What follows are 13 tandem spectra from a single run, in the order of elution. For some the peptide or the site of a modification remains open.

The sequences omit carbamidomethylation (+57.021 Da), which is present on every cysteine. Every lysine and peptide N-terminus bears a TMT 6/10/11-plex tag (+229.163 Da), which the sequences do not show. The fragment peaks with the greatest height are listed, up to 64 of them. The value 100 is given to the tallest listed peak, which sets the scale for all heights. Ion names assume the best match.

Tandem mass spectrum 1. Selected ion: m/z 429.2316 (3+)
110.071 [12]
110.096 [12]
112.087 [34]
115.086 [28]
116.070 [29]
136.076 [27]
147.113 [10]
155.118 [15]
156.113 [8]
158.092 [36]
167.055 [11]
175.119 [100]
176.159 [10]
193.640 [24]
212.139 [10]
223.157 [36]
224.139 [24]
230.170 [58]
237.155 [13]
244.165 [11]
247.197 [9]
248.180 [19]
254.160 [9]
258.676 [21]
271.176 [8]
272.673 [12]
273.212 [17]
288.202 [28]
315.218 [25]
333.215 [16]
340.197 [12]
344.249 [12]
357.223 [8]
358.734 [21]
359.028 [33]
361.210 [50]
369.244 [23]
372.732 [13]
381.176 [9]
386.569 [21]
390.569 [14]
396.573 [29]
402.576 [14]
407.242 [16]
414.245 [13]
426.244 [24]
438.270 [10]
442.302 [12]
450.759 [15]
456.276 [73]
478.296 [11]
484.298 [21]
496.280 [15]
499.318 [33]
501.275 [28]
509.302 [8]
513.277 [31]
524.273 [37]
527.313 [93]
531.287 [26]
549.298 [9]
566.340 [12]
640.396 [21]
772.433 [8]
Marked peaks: 175.119 = y1 | 288.202 = y2 | 193.640 = b1²⁺ | 237.155 = b2²⁺ | 272.673 = b3²⁺ | 372.732 = b5²⁺ | 158.092 = y1-NH3 | 271.176 = y2-NH3 | 357.223 = y3-H2O | 531.287 = y5-H3PO4 | 456.276 = b2-NH3 | 527.313 = b3-NH3 | 640.396 = b4-NH3 | 407.242 = b6-H3PO4²⁺ | 450.759 = b7-H3PO4²⁺ | 396.573 = precursor-H3PO4³⁺ | 112.087 = Imm-R-NH3 | 230.170 = intact tag
Sequence: RSALSS[+79.9663]SLR
How sure: 45%
Not ruled out: RSALSSS[+79.9663]LR (prob. 45%); RSALS[+79.9663]SSLR (prob. 5%)
Protein match: IQ motif and SEC7 domain-containing protein 1 (IQSEC1, Q6DN90)
Position in protein: 919-927

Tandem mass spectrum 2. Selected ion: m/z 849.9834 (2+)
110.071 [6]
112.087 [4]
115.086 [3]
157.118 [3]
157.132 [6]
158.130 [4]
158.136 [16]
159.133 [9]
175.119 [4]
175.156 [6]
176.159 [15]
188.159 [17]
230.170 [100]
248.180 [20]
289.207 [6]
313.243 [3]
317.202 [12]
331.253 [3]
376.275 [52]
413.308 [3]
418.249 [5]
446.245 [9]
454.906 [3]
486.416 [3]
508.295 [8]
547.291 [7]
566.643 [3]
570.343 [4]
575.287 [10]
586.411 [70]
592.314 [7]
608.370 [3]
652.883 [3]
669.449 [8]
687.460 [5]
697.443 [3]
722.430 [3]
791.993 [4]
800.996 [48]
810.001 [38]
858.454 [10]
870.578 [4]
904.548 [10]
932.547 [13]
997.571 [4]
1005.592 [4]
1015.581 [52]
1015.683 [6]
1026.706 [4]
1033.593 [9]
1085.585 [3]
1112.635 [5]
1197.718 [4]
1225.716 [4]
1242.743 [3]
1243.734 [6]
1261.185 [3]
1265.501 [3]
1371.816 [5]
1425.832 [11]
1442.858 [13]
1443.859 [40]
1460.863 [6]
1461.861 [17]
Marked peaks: 376.275 = y1 | 586.411 = y3 | 317.202 = b1 | 446.245 = b2 | 575.287 = b3 | 932.547 = b4 | 669.449 = y4-H3PO4 | 1026.706 = y5-H3PO4 | 1015.581 = b5-H3PO4 | 508.295 = b5-H3PO4²⁺ | 1112.635 = b6-H3PO4 | 1225.716 = b7-H3PO4 | 289.207 = a1 | 418.249 = a2 | 547.291 = a3 | 904.548 = a4 | 800.996 = precursor-H3PO4²⁺ | 230.170 = intact tag
Sequence: SEEKT[+79.9663]PIK
How sure: 99%
Formula: C64[13C]12H131N13[15N]3O24P
Calculated monoisotopic mass: 1697.9573 Da
Precursor error: -3.0 ppm
Protein match: Double-stranded RNA-binding protein Staufen homolog 1 (STAU1, O95793)
Position in protein: 368-375

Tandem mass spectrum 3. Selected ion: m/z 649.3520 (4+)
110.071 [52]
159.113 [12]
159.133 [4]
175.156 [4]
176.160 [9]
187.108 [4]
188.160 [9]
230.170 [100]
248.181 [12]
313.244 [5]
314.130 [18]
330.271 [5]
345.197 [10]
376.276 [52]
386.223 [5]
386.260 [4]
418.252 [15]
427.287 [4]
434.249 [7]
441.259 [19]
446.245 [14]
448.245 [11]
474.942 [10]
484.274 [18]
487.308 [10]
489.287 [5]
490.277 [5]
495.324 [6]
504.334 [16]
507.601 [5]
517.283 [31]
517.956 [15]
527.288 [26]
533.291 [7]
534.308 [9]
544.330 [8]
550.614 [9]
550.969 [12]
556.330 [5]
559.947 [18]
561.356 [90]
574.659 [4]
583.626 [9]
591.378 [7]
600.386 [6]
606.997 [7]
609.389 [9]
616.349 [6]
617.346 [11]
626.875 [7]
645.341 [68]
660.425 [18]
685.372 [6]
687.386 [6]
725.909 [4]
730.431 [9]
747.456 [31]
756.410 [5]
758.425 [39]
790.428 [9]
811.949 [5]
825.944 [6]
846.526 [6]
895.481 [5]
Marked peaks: 376.276 = y1 | 504.334 = y2 | 561.356 = y3 | 660.425 = y4 | 747.456 = y5 | 846.526 = y6 | 345.197 = b1 | 446.245 = b2 | 517.283 = b3 | 645.341 = b4 | 758.425 = b5 | 895.481 = b6 | 448.245 = b6²⁺ | 626.875 = b7²⁺ | 418.252 = b7³⁺ | 559.947 = b10³⁺ | 583.626 = b11³⁺ | 487.308 = y2-NH3 | 544.330 = y3-NH3 | 730.431 = y5-NH3 | 725.909 = b9-H3PO4²⁺ | 790.428 = b10-H3PO4²⁺ | 825.944 = b11-H3PO4²⁺ | 489.287 = a3 | 617.346 = a4 | 159.113 = int. VS-CO | 187.108 = int. VS | 495.324 = int. HK | 110.071 = Imm-H | 230.170 = intact tag
Sequence: DTAQLHKS[+79.9663]EEAVSVGQK
How sure: 99%
Formula: C100[13C]12H188N26[15N]3O38P
Calculated monoisotopic mass: 2593.3721 Da
Precursor error: +2.6 ppm
Protein match: Polyamine-transporting ATPase 13A2 (ATP13A2, Q9NQ11)
Position in protein: 144-160

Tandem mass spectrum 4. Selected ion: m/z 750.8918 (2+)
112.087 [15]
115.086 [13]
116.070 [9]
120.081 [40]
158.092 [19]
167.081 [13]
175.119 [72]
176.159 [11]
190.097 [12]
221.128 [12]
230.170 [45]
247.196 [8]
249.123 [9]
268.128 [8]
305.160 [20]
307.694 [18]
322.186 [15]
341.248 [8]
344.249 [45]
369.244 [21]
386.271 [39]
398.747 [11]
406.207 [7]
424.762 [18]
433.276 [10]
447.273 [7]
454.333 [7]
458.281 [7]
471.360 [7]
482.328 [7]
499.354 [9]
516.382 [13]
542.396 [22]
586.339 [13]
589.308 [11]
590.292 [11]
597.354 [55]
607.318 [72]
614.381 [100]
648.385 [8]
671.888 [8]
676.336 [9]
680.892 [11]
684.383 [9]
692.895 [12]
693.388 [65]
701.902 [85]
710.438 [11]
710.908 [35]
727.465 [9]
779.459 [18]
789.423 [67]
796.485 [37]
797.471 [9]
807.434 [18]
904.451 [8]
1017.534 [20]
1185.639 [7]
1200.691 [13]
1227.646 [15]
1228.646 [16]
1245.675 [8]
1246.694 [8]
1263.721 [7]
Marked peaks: 175.119 = y1 | 322.186 = y2 | 607.318 = y5 | 386.271 = b1 | 499.354 = b2 | 614.381 = b3 | 727.465 = b4 | 158.092 = y1-NH3 | 305.160 = y2-NH3 | 406.207 = y3-NH3 | 589.308 = y5-H2O | 676.336 = y6-H3PO4 | 789.423 = y7-H3PO4 | 904.451 = y8-H3PO4 | 1017.534 = y9-H3PO4 | 482.328 = b2-NH3 | 597.354 = b3-NH3 | 710.438 = b4-NH3 | 796.485 = b5-H3PO4 | 398.747 = b5-H3PO4²⁺ | 447.273 = b6-H3PO4²⁺ | 471.360 = a2 | 701.902 = precursor-H3PO4²⁺ | 221.128 = int. TF-CO | 249.123 = int. TF | 112.087 = Imm-R-NH3 | 120.081 = Imm-F | 230.170 = intact tag
Sequence: RIDIS[+79.9663]PSTFR
How sure: 99%
Formula: C60[13C]4H107N17[15N]O21P
Calculated monoisotopic mass: 1499.7700 Da
Precursor error: -0.7 ppm
Protein match: Thyroid hormone receptor-associated protein 3 (THRAP3, Q9Y2W1)
Position in protein: 678-687

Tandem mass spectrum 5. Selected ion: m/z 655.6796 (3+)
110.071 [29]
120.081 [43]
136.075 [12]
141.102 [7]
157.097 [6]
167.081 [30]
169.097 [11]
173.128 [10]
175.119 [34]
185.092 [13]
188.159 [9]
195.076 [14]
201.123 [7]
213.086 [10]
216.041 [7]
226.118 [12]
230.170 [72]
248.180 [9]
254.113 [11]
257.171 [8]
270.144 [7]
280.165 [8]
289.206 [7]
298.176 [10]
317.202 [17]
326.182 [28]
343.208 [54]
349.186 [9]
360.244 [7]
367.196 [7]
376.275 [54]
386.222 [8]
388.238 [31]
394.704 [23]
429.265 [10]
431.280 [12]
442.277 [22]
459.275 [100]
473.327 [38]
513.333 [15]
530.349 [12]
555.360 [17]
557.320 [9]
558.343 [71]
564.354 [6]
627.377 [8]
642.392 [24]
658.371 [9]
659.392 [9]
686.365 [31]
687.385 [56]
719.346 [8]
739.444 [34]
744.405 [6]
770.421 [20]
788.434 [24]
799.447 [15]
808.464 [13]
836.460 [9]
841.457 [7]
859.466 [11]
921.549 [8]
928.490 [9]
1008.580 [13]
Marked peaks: 175.119 = y1 | 343.208 = y3 | 442.277 = y4 | 555.360 = y5 | 642.392 = y6 | 739.444 = y7 | 317.202 = b1 | 388.238 = b2 | 459.275 = b3 | 558.343 = b4 | 687.385 = b5 | 788.434 = b6 | 859.466 = b7 | 326.182 = y3-NH3 | 808.464 = y8-H3PO4 | 921.549 = y9-H3PO4 | 1008.580 = y10-H3PO4 | 770.421 = b6-H2O | 841.457 = b7-H2O | 928.490 = b8-H2O | 289.206 = a1 | 360.244 = a2 | 431.280 = a3 | 530.349 = a4 | 659.392 = a5 | 141.102 = int. PA-CO | 157.097 = int. PS-CO | 167.081 = int. PS-H2O | 169.097 = int. PA | 173.128 = int. SL-CO | 185.092 = int. PS | 201.123 = int. SL | 280.165 = int. PSL-H2O | 298.176 = int. PSL | 230.170 = intact tag
Sequence: SAAVETASLS[+79.9663]PSLVPAR
How sure: 98%
Formula: C79[13C]4H143N21[15N]O30P
Calculated monoisotopic mass: 1964.0183 Da
Precursor error: -0.7 ppm
Protein match: Protein CLEC16A (CLEC16A, Q2KHT3)
Position in protein: 971-987

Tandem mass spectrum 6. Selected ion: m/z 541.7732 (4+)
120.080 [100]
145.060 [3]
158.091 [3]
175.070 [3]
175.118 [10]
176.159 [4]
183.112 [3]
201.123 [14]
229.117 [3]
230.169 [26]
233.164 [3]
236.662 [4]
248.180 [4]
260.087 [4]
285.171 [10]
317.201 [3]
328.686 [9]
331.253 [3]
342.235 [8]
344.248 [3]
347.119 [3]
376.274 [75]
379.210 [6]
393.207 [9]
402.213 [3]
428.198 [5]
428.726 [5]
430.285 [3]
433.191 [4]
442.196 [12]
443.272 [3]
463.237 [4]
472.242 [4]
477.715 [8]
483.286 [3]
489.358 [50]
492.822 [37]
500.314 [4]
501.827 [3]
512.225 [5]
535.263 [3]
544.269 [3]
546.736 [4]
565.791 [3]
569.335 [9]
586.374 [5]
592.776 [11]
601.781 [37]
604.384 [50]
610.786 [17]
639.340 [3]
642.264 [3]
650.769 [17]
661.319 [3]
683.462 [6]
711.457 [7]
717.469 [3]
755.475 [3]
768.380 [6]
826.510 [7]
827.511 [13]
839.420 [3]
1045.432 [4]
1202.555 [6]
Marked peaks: 376.274 = y1 | 489.358 = y2 | 604.384 = y3 | 717.469 = y4 | 500.314 = b2 | 442.196 = b5²⁺ | 477.715 = b6²⁺ | 650.769 = b10²⁺ | 586.374 = y3-H2O | 483.286 = b2-NH3 | 569.335 = b3-H3PO4 | 285.171 = b3-H3PO4²⁺ | 328.686 = b4-H3PO4²⁺ | 393.207 = b5-H3PO4²⁺ | 433.191 = b5-H2O²⁺ | 428.726 = b6-H3PO4²⁺ | 472.242 = b7-H3PO4²⁺ | 512.225 = b7-H2O²⁺ | 544.269 = b9-H3PO4²⁺ | 1202.555 = b10-H3PO4 | 601.781 = b10-H3PO4²⁺ | 145.060 = int. SG | 175.070 = int. SS | 201.123 = int. LD-CO | 229.117 = int. LD | 260.087 = int. SGD | 347.119 = int. SSGD | 120.080 = Imm-F | 230.169 = intact tag
Sequence: RNS[+79.9663]SEASSGDFLDLK
How sure: 95%
Not ruled out: RNSS[+79.9663]EASSGDFLDLK (prob. 5%)
Formula: C83[13C]8H149N22[15N]2O34P
Calculated monoisotopic mass: 2163.0615 Da
Precursor error: +1.0 ppm
Protein match: Jupiter microtubule associated homolog 1 (JPT1, Q9UK76)
Position in protein: 85-99

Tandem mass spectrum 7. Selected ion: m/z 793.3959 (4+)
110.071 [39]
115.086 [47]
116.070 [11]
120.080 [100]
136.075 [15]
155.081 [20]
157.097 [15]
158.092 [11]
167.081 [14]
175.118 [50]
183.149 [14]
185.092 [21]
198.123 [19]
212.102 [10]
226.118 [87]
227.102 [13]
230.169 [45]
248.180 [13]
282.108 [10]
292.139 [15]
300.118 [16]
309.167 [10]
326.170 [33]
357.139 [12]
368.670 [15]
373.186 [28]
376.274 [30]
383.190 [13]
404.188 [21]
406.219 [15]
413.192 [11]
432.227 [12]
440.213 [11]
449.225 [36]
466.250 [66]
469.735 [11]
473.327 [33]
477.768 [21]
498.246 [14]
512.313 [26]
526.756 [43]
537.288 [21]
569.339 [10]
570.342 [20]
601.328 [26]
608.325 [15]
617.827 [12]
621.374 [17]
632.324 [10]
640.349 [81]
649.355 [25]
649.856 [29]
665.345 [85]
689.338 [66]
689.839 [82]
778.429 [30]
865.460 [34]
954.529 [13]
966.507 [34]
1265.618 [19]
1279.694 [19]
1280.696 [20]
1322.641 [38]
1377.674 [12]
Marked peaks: 175.118 = y1 | 466.250 = y4 | 537.288 = y5 | 608.325 = y6 | 665.345 = y7 | 778.429 = y8 | 865.460 = y9 | 966.507 = y10 | 1265.618 = y13 | 1322.641 = y14 | 413.192 = b6²⁺ | 469.735 = b7²⁺ | 498.246 = b8²⁺ | 526.756 = b9²⁺ | 1377.674 = b12 | 689.338 = b12²⁺ | 158.092 = y1-NH3 | 449.225 = y4-NH3 | 512.313 = b3-H3PO4 | 569.339 = b4-H3PO4 | 368.670 = b5-H2O²⁺ | 404.188 = b6-H2O²⁺ | 954.529 = b9-H3PO4 | 477.768 = b9-H3PO4²⁺ | 1279.694 = b12-H3PO4 | 640.349 = b12-H3PO4²⁺ | 155.081 = int. GP | 157.097 = int. VG | 167.081 = int. PS-H2O | 185.092 = int. PS | 198.123 = int. PQ-CO | 212.102 = int. GGP | 226.118 = int. PQ | 282.108 = int. PSD-H2O | 292.139 = int. PGH | 300.118 = int. PSD | 326.170 = int. PLD | 357.139 = int. GPSD | 373.186 = int. PQF | 383.190 = int. GPLD | 110.071 = Imm-H | 120.080 = Imm-F | 230.169 = intact tag | 689.839 = b12²⁺ M+1 | 1280.696 = b12-H3PO4 M+1
Sequence: RGS[+79.9663]GSALGGPLDPQFVGPSDTSLGAAPGHR
How sure: 50%
Not ruled out: RGSGS[+79.9663]ALGGPLDPQFVGPSDTSLGAAPGHR (prob. 50%)
Protein match: FYVE, RhoGEF and PH domain-containing protein 1 (FGD1, P98174)
Position in protein: 46-75

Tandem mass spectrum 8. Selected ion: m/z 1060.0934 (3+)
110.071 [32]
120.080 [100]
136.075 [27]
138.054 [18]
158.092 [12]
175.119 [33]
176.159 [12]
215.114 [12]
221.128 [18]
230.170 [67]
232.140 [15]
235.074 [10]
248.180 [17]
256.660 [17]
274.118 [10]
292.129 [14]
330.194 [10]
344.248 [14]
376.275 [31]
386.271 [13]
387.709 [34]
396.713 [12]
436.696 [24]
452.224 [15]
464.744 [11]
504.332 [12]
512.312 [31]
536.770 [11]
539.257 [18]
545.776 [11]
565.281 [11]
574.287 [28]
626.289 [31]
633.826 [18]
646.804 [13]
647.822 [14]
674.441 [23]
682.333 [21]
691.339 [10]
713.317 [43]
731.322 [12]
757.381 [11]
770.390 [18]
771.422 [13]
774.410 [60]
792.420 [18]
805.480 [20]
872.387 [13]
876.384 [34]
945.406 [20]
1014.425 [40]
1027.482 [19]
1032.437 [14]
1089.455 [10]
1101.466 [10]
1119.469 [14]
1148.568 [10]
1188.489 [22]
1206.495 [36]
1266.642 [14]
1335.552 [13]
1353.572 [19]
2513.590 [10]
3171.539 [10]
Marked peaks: 175.119 = y1 | 232.140 = y2 | 452.224 = y4 | 539.257 = y5 | 626.289 = y6 | 713.317 = y7 | 876.384 = y8 | 386.271 = b1 | 872.387 = b5 | 436.696 = b5²⁺ | 158.092 = y1-NH3 | 215.114 = y2-NH3 | 945.406 = y9-H3PO4 | 1032.437 = y10-H3PO4 | 1119.469 = y11-H3PO4 | 1206.495 = y12-H3PO4 | 1353.572 = y13-H3PO4 | 512.312 = b3-H3PO4 | 256.660 = b3-H3PO4²⁺ | 330.194 = b4-H3PO4²⁺ | 774.410 = b5-H3PO4 | 387.709 = b5-H3PO4²⁺ | 545.776 = b9-H3PO4²⁺ | 574.287 = b10-H3PO4²⁺ | 647.822 = b11-H3PO4²⁺ | 691.339 = b12-H3PO4²⁺ | 731.322 = b12-H2O²⁺ | 235.074 = int. SM[+15.9949] | 274.118 = int. SGF-H2O | 292.129 = int. SGF | 120.080 = Imm-F | 136.075 = Imm-Y | 230.170 = intact tag
Sequence: RGS[+79.9663]FDATGSGFSM[+15.9949]TFSSSS[+79.9663]YSSSGYGR
How sure: 90%
Not ruled out: RGS[+79.9663]FDATGSGFSM[+15.9949]TFSSS[+79.9663]SYSSSGYGR (prob. 5%)
Formula: C125[13C]4H191N34[15N]O53P2S
Calculated monoisotopic mass: 3177.2627 Da
Precursor error: -1.4 ppm
Protein match: Plectin (PLEC, Q15149)
Position in protein: 4640-4666

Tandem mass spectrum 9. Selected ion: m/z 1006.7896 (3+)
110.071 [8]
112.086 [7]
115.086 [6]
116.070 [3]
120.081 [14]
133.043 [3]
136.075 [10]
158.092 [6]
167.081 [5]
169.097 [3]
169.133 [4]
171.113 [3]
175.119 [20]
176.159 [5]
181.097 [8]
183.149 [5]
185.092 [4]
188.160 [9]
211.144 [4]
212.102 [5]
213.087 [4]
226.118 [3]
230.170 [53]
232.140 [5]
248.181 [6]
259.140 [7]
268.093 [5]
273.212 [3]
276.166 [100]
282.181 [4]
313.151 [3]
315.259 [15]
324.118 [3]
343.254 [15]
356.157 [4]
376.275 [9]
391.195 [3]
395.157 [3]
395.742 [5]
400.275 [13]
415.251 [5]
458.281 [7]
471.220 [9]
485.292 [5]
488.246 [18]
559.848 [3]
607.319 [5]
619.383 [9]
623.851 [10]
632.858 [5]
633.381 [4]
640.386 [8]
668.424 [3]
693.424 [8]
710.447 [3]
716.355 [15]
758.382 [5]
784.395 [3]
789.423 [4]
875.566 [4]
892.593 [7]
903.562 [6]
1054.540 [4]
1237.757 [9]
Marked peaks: 175.119 = y1 | 276.166 = y2 | 391.195 = y3 | 488.246 = y4 | 716.355 = y6 | 343.254 = b1 | 400.275 = b2 | 710.447 = b5 | 559.848 = b9²⁺ | 633.381 = b10²⁺ | 158.092 = y1-NH3 | 259.140 = y2-NH3 | 471.220 = y4-NH3 | 693.424 = b5-NH3 | 395.742 = b6-NH3²⁺ | 903.562 = b7-NH3 | 315.259 = a1 | 183.149 = int. PL-CO | 185.092 = int. PD-CO | 211.144 = int. PL | 212.102 = int. GPG | 213.087 = int. PD | 112.086 = Imm-R-NH3 | 120.081 = Imm-F | 133.043 = Imm-C(cam) | 230.170 = intact tag
Sequence: LGPGRPLPTFPTS[+79.9663]ECTS[+79.9663]DVEPDTR
How sure: 20%
Not ruled out: LGPGRPLPTFPTSECT[+79.9663]S[+79.9663]DVEPDTR (prob. 20%); LGPGRPLPTFPTS[+79.9663]ECT[+79.9663]SDVEPDTR (prob. 20%); LGPGRPLPTFPT[+79.9663]SECTS[+79.9663]DVEPDTR (prob. 10%)

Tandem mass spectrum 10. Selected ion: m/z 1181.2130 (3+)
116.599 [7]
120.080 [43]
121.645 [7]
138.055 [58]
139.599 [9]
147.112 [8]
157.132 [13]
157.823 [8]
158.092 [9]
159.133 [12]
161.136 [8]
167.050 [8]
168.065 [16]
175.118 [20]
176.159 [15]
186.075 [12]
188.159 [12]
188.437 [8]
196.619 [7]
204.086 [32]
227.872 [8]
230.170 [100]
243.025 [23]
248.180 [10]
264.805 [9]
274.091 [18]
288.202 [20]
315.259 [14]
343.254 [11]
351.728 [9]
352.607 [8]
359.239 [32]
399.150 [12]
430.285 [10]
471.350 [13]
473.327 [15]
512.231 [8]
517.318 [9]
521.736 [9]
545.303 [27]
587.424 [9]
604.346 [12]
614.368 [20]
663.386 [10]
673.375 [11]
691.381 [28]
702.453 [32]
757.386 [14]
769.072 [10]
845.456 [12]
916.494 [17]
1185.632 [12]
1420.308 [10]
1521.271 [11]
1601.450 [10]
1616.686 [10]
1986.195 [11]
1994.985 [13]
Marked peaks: 175.118 = y1 | 359.239 = y3 | 545.303 = y5 | 757.386 = y7 | 614.368 = y9²⁺ | 1994.985 = y16 | 343.254 = b1 | 430.285 = b2 | 517.318 = b3 | 604.346 = b4 | 691.381 = b5 | 845.456 = b7 | 916.494 = b8 | 158.092 = y1-NH3 | 673.375 = b5-H2O | 1185.632 = b11-H3PO4 | 1616.686 = b14-H2O | 315.259 = a1 | 663.386 = a5 | 399.150 = int. PDAD | 512.231 = int. PDADL | 230.170 = intact tag
Sequence: LSSSSPGATVS[+79.9663]PS[+79.9663]SSDAEYDKLPDADLAR
How sure: 55%
Not ruled out: LSSSSPGAT[+79.9663]VSPS[+79.9663]SSDAEYDKLPDADLAR (prob. 15%); LSSSSPGATVS[+79.9663]PSSS[+79.9663]DAEYDKLPDADLAR (prob. 5%); LSSSSPGATVS[+79.9663]PSS[+79.9663]SDAEYDKLPDADLAR (prob. 5%)
Protein match: Nuclear receptor coactivator 7 (NCOA7, Q8NI08)
Position in protein: 169-197

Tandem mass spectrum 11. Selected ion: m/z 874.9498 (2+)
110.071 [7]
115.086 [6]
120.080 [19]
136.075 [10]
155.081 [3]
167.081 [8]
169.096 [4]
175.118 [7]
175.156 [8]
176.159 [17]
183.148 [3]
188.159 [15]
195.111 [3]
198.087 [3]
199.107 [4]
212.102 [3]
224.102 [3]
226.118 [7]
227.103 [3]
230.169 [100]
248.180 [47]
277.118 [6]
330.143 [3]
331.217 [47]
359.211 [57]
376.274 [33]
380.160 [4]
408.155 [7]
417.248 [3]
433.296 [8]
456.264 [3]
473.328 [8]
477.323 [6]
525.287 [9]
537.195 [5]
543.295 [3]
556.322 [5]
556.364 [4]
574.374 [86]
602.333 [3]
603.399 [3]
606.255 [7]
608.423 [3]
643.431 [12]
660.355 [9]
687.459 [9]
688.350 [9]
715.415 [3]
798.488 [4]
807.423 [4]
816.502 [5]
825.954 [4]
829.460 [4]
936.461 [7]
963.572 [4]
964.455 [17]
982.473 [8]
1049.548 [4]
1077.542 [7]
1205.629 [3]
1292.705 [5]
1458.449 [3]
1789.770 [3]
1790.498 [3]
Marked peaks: 376.274 = y1 | 477.323 = y2 | 574.374 = y3 | 687.459 = y4 | 816.502 = y5 | 963.572 = y6 | 359.211 = b1 | 456.264 = b2 | 556.364 = y3-H2O | 798.488 = y5-H2O | 1292.705 = y9-H3PO4 | 525.287 = b3-H3PO4 | 688.350 = b4-H3PO4 | 964.455 = b6-H3PO4 | 1077.542 = b7-H3PO4 | 331.217 = a1 | 825.954 = precursor-H3PO4²⁺ | 199.107 = int. PT | 277.118 = int. FE | 120.080 = Imm-F | 136.075 = Imm-Y | 230.169 = intact tag
Sequence: EPS[+79.9663]YFEIPTK
How sure: 99%
Formula: C73[13C]8H124N13[15N]2O25P
Calculated monoisotopic mass: 1747.8839 Da
Precursor error: +0.6 ppm

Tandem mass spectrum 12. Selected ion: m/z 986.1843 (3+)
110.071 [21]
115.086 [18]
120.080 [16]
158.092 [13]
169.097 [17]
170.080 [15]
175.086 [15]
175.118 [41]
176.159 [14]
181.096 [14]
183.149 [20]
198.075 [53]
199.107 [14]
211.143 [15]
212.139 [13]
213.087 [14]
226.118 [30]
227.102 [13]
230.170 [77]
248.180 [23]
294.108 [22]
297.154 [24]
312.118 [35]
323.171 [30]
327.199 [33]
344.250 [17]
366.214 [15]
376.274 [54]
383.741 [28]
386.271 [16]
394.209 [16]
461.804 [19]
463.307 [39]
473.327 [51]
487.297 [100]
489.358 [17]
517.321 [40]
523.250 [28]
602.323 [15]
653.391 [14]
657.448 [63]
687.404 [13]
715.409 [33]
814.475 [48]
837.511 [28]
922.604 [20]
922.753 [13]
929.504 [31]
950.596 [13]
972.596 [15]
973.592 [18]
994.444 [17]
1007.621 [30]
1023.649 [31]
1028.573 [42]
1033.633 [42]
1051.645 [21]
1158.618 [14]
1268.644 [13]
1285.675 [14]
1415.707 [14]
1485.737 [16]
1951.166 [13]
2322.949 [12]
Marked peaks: 175.118 = y1 | 487.297 = y4 | 602.323 = y5 | 715.409 = y6 | 814.475 = y7 | 929.504 = y8 | 1028.573 = y9 | 1285.675 = y11 | 386.271 = b1 | 158.092 = y1-NH3 | 1268.644 = y11-NH3 | 653.391 = b4-H3PO4 | 327.199 = b4-H3PO4²⁺ | 383.741 = b5-H3PO4²⁺ | 837.511 = b6-H3PO4 | 950.596 = b7-H3PO4 | 1051.645 = b8-H3PO4 | 687.404 = b11-H3PO4²⁺ | 297.154 = int. PQA | 323.171 = int. PPQ | 394.209 = int. PPQA | 523.250 = int. PPQAE | 230.170 = intact tag
Sequence: RTPS[+79.9663]LALTPPQAEQEVDVLDVNVR
How sure: 50%
Not ruled out: RT[+79.9663]PSLALTPPQAEQEVDVLDVNVR (prob. 45%)
Protein match: Neurogenic locus notch homolog protein 2 (NOTCH2, Q04721)
Position in protein: 1801-1824

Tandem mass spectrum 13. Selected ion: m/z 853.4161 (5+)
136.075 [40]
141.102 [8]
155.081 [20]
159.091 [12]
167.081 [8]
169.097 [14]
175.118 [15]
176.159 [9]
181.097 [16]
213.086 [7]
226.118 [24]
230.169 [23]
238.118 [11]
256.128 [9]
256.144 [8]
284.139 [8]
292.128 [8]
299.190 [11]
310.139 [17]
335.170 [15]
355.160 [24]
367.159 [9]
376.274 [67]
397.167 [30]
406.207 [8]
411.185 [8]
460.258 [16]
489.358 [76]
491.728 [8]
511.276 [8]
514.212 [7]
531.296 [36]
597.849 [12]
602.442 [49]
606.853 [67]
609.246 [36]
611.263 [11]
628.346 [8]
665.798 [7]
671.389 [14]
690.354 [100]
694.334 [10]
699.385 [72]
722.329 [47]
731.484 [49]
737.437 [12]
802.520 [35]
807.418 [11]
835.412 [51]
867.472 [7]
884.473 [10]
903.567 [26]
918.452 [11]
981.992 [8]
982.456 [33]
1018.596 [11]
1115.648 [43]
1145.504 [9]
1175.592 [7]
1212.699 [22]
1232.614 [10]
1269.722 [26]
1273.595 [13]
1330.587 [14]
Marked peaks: 175.118 = y1 | 690.354 = y6 | 982.456 = y17²⁺ | 460.258 = b2 | 531.296 = b3 | 628.346 = b4 | 699.385 = b5 | 867.472 = b7 | 981.992 = y18-H3PO4²⁺ | 671.389 = a5 | 238.118 = int. PAS-H2O | 256.128 = int. PAS | 355.160 = int. PQE | 159.091 = Imm-W | 230.169 = intact tag
Sequence: TEAPAPASSTPQEPWPGPTAPS[+79.9663]PTSRPPWAVDPAFAER
How sure: 25%
Not ruled out: TEAPAPASSTPQEPWPGPTAPSPTS[+79.9663]RPPWAVDPAFAER (prob. 10%); TEAPAPASSTPQEPWPGPTAPSPT[+79.9663]SRPPWAVDPAFAER (prob. 5%); TEAPAPASST[+79.9663]PQEPWPGPTAPSPTSRPPWAVDPAFAER (prob. 5%)

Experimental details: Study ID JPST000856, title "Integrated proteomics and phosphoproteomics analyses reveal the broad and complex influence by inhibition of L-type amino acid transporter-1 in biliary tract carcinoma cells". The sample material stems from Homo sapiens. Proteins were digested with trypsin. Source instrument: Q Exactive.